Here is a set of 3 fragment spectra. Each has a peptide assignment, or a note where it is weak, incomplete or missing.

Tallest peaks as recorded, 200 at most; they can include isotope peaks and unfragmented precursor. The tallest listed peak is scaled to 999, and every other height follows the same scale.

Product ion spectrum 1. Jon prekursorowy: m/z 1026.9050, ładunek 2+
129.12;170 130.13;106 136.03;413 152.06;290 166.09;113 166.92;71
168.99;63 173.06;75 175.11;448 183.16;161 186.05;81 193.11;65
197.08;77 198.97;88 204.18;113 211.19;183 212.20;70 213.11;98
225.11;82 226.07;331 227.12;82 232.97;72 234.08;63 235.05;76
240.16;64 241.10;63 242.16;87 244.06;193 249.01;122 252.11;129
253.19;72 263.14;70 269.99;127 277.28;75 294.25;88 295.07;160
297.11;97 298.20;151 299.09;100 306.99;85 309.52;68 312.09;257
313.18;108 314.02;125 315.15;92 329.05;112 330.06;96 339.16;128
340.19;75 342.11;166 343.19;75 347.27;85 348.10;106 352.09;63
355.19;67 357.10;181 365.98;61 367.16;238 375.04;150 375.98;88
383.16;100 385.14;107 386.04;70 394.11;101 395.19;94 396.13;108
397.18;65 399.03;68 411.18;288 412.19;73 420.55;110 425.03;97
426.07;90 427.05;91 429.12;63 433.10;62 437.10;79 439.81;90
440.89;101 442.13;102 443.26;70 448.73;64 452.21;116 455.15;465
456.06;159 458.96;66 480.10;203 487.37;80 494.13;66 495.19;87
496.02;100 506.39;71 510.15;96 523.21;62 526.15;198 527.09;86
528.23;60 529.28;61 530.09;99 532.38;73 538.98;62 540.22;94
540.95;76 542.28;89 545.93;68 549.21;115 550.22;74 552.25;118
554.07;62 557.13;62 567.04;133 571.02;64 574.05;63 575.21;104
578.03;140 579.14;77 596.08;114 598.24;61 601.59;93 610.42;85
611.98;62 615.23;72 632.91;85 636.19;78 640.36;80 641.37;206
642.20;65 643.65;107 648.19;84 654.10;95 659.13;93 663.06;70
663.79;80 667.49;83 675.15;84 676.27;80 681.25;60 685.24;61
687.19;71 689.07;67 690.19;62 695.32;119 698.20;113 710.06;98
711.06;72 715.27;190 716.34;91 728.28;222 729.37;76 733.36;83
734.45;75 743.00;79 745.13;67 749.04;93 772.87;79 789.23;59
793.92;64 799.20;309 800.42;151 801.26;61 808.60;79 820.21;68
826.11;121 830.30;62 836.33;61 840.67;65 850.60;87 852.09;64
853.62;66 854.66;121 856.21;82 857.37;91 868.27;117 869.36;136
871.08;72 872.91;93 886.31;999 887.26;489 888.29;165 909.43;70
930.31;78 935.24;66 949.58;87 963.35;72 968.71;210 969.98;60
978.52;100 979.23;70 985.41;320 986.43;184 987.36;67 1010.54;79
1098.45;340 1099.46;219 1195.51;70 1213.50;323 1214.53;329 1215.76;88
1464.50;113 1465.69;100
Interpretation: SSS(+79.97)MSS(+79.97)IDLVSASDDVHR
Est. probability: 25%
Not ruled out: SS(+79.97)SMSS(+79.97)IDLVSASDDVHR [20%]; SSS(+79.97)MS(+79.97)SIDLVSASDDVHR [15%]; S(+79.97)SSMSS(+79.97)IDLVSASDDVHR [10%]; something else [30%]
These differ only in where the modification sits.
Precursor neutral mass: 2051.795 Da
Assignments, assuming the first: y1 175.11; b3-H3PO4 244.06; y2-NH3 295.07; y2 312.09; a3 314.02; b3 342.11; b4-H3PO4 375.04; y3-NH3 394.11; y3 411.18; y3 isotope 412.19; b4-H2O 455.15; b4-H2O isotope 456.06; y4 526.15; y4 isotope 527.09; y5 641.37; y5 isotope 642.20; y6 728.28; y6 isotope 729.37; y7 799.20; y8-NH3 869.36; y8 886.31; y8 isotope 887.26; y9 985.41; y9 isotope 986.43; y10 1098.45; y10 isotope 1099.46; y11-H2O 1195.51; y11 1213.50

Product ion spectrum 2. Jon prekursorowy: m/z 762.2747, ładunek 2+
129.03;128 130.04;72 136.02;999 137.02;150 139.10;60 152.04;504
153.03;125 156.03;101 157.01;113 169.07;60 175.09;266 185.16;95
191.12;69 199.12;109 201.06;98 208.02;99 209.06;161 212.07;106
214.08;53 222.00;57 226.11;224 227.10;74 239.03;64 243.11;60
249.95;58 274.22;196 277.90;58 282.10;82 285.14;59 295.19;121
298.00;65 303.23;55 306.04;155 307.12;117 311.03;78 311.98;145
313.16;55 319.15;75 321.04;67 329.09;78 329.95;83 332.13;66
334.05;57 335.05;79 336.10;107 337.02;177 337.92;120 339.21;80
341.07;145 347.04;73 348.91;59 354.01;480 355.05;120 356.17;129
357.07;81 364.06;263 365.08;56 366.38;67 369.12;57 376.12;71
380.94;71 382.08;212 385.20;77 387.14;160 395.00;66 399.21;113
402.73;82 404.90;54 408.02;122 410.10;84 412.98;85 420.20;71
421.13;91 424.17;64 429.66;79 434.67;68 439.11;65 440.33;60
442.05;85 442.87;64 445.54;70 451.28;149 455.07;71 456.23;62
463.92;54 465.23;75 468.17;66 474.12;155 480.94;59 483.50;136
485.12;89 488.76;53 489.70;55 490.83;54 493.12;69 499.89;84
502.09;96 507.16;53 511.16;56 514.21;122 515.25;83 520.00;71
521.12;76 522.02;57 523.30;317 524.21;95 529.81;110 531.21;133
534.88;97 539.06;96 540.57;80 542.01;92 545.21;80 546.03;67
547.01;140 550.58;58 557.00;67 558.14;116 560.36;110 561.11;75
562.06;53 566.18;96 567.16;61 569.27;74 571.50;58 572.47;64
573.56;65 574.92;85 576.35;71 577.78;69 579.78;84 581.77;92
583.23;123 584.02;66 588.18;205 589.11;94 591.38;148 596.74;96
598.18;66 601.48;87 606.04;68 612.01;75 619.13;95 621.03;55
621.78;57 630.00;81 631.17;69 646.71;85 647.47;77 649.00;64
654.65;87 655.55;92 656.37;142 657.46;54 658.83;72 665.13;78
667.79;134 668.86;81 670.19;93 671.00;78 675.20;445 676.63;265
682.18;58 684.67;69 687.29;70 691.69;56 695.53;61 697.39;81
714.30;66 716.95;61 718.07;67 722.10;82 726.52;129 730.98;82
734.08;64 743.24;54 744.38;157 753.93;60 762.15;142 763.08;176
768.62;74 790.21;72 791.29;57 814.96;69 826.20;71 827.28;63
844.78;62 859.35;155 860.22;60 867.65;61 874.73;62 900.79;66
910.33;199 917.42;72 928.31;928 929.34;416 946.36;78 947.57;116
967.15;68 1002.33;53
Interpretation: (-17.03)-QNS(+79.97)SSS(+79.97)DSGGSIVR
Est. probability: 40%
Not ruled out: (-17.03)-QNS(+79.97)SS(+79.97)SDSGGSIVR [35%]; (-17.03)-QNS(+79.97)SSSDS(+79.97)GGSIVR [5%]; (-17.03)-QNS(+79.97)S(+79.97)SSDSGGSIVR [5%]; something else [15%]
These differ only in where the modification sits.
Species: Mus musculus
Precursor neutral mass: 1522.535 Da
Assignments, assuming the first: y1-H2O 157.01; y1 175.09; b2-H2O 208.02; b2-NH3 209.06; b2 226.11; y2 274.22; b4-H3PO4 382.08; y3 387.14; y4 474.12; y5 531.21; a5 539.06; y6 588.18; y6 isotope 589.11; y7 675.20; b6-NH3 716.95; b6 734.08; y9-H3PO4 859.35; y9-H3PO4 isotope 860.22; y10-H3PO4 946.36

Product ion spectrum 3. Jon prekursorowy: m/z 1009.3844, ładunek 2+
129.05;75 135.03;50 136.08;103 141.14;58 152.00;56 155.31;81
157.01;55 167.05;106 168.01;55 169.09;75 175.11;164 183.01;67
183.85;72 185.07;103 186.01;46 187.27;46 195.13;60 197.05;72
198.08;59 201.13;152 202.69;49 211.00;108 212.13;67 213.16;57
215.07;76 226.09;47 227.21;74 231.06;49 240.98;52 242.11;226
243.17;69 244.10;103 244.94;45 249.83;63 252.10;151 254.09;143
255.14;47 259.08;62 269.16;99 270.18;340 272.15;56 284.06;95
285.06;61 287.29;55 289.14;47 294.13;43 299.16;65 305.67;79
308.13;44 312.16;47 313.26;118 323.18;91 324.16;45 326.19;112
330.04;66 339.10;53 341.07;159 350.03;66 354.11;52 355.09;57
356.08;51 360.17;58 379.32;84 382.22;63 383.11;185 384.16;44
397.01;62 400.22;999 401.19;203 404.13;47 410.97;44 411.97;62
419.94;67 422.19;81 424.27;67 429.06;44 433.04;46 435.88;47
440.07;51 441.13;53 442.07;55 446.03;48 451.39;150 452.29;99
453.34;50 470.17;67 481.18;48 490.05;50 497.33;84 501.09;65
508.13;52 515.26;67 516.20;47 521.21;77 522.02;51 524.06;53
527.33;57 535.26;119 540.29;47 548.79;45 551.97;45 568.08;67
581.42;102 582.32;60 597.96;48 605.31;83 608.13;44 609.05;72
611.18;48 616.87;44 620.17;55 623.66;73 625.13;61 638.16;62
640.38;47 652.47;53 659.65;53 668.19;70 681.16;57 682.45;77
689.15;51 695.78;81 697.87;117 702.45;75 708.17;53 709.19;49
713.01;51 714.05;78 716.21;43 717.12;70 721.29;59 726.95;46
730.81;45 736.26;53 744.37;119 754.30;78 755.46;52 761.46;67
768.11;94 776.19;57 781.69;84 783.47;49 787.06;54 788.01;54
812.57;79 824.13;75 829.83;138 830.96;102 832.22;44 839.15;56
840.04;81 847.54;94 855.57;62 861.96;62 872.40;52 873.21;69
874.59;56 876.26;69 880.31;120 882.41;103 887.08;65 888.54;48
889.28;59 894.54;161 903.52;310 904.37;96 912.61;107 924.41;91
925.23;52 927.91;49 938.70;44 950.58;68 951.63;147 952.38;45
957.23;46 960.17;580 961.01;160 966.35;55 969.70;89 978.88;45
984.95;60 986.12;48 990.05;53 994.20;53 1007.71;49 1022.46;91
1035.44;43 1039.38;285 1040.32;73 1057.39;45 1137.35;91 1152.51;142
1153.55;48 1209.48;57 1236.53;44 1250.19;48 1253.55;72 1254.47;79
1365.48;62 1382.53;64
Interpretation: not identified
Precursor neutral mass: 2016.754 Da

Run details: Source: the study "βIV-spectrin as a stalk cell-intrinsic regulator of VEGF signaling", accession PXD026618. Organism(s): Mus musculus. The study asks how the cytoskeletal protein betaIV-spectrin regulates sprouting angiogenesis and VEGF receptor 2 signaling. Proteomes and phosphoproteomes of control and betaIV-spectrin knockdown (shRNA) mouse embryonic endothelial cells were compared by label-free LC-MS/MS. Instrument used: Orbitrap Fusion Lumos. Fragments were measured at unit resolution, so match them within 0.5 m/z.